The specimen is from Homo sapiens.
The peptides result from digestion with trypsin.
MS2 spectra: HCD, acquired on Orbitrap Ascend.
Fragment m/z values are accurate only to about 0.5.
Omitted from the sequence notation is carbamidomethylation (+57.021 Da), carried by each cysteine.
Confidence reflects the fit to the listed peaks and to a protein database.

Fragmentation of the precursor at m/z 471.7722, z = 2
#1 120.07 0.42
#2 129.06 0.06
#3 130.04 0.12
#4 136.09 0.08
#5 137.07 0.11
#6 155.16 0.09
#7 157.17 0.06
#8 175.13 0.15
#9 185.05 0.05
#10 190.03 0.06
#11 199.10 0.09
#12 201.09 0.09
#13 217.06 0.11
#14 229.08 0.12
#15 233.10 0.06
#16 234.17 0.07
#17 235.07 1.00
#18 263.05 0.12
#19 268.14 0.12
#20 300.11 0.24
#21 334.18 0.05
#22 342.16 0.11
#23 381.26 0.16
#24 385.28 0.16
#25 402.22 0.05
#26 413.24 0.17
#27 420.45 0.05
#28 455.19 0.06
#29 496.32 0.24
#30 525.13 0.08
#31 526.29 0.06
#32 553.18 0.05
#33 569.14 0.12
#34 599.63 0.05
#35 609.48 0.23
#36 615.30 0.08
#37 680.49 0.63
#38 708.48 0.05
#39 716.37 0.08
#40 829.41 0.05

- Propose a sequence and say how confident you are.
  DFAIDIIK[Label:13C(6)15N(2)] - 0.99

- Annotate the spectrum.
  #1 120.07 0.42 immonium F
#2 129.06 0.06 n/a
#3 130.04 0.12 n/a
#4 136.09 0.08 n/a
#5 137.07 0.11 y1-18
#6 155.16 0.09 y1
#7 157.17 0.06 n/a
#8 175.13 0.15 n/a
#9 185.05 0.05 n/a
#10 190.03 0.06 n/a
#11 199.10 0.09 n/a
#12 201.09 0.09 n/a
#13 217.06 0.11 n/a
#14 229.08 0.12 n/a
#15 233.10 0.06 n/a
#16 234.17 0.07 n/a
#17 235.07 1.00 a2
#18 263.05 0.12 b2
#19 268.14 0.12 y2
#20 300.11 0.24 n/a
#21 334.18 0.05 b3
#22 342.16 0.11 n/a
#23 381.26 0.16 y3
#24 385.28 0.16 n/a
#25 402.22 0.05 n/a
#26 413.24 0.17 n/a
#27 420.45 0.05 n/a
#28 455.19 0.06 n/a
#29 496.32 0.24 y4
#30 525.13 0.08 n/a
#31 526.29 0.06 n/a
#32 553.18 0.05 n/a
#33 569.14 0.12 n/a
#34 599.63 0.05 n/a
#35 609.48 0.23 y5
#36 615.30 0.08 n/a
#37 680.49 0.63 y6
#38 708.48 0.05 n/a
#39 716.37 0.08 n/a
#40 829.41 0.05 n/a

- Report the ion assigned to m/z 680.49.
  Peak at m/z 680.49, assigned y6: the last 6 residues (AIDIIK), charge 1+.

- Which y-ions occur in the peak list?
  y1, y2, y3, y4, y5 and y6.

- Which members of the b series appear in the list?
  b2 and b3.